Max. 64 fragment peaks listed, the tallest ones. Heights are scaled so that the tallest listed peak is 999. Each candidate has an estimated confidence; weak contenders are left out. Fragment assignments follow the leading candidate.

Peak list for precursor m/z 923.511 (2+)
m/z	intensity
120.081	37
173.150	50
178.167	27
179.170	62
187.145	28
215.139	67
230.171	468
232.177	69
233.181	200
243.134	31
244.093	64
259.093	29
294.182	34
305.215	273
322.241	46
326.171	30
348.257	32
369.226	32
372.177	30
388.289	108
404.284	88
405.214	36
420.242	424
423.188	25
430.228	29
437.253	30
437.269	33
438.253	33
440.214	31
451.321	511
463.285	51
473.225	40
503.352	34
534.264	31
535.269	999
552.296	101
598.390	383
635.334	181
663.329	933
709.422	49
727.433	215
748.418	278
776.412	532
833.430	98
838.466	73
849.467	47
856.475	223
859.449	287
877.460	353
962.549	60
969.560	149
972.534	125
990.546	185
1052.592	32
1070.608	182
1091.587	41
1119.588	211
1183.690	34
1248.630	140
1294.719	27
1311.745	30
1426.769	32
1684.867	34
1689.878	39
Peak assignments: 120.081 is F immonium | 187.145 is internal-IT-CO | 215.139 is internal-IT | 243.134 is internal-LE | 244.093 is internal-DQ | 259.093 is internal-EE | 305.215 is whole tag | 372.177 is internal-LEE | 420.242 is b1+ | 451.321 is y1+ | 473.225 is internal-TLEE | 535.269 is b2+ | 598.390 is y2+ | 635.334 is a3+ | 663.329 is b3+ | 709.422 is y3-H2O+ | 727.433 is y3+ | 748.418 is a4+ | 776.412 is b4+ | 838.466 is y4-H2O+ | 849.467 is a5+ | 856.475 is y4+ | 859.449 is b5-H2O+ | 877.460 is b5+ | 962.549 is a6+ | 969.560 is y5+ | 972.534 is b6-H2O+ | 990.546 is b6+ | 1052.592 is y6-H2O+ | 1070.608 is y6+ | 1091.587 is a7+ | 1119.588 is b7+ | 1183.690 is y7+ | 1248.630 is b8+ | 1294.719 is y8-NH3+ | 1311.745 is y8+ | 1426.769 is y9+
Best candidate: (+304.21)-DDQITLEEFK(+304.21) [99%]
PTMs: a TMTpro tag on the N-terminus and a TMTpro tag on K10 | Elemental formula: C70[13C]14H134N14[15N]4O27 | Protein match: Hippocalcin-like protein 4 (Hpcal4, P35332) | Position in protein: 163-172 | Neutral mass: 1845.007 Da

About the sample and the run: Origin (species): Rattus norvegicus. Sample details: material: whole brain. Cleavage enzyme: trypsin. How were the spectra acquired? On Orbitrap Fusion, using HCD.